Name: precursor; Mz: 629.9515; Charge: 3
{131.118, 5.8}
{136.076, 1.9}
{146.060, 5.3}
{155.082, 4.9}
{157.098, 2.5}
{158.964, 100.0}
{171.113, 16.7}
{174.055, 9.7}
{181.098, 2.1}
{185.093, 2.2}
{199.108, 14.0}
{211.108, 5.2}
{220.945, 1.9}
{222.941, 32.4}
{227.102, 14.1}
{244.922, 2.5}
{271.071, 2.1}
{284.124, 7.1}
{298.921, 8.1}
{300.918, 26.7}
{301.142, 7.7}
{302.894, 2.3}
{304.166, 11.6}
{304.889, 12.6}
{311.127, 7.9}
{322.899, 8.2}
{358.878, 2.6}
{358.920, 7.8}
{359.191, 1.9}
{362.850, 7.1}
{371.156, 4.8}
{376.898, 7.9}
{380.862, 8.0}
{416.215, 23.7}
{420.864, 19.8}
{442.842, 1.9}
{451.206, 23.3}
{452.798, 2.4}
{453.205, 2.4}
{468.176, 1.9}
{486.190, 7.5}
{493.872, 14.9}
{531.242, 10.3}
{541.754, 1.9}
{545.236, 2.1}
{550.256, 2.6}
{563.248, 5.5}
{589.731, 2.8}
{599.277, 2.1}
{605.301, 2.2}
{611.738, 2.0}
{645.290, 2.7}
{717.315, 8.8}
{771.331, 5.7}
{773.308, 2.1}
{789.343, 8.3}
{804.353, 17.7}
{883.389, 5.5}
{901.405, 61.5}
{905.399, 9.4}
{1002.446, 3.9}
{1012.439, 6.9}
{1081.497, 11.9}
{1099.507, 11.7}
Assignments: y3 = 359.19 | y4 = 416.22 | y5 = 531.24 | y6 = 717.32 | y7 = 804.35 | y8 = 901.41 | y8++ = 451.21 | y9 = 1002.45 | y10 = 1099.51 | y10++ = 550.26 | b2 = 304.17 | b5 = 563.25 | b7 = 789.34 | y8-H2O = 883.39 | y10-H2O = 1081.50 | b5-H2O = 545.24 | b7-H2O = 771.33 | int. GPE = 284.12 | int. SGPE = 371.16
Proposed sequence: LW(+3.99)DSGPEPTPSWDGPDK, probability 0.90
Modifications: oxidation to kynurenine on W2; Calculated monoisotopic mass: 1886.8323 Da; Precursor error: +0.2 ppm; Matched intensity: 36%; Backbone bonds with an ion: 10 of 16; Species: Homo sapiens; Measured neutral mass: 1886.833 Da

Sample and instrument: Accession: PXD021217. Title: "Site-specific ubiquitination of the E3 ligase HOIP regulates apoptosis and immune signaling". Origin (species): Homo sapiens. Conditions of this sample: strain: HEK293T; material: cells; extract: GST-linear TUBE pulldown, in-gel tryptic digest. Proteolytic enzyme: trypsin. Spectra were recorded on Q Exactive using HCD fragmentation.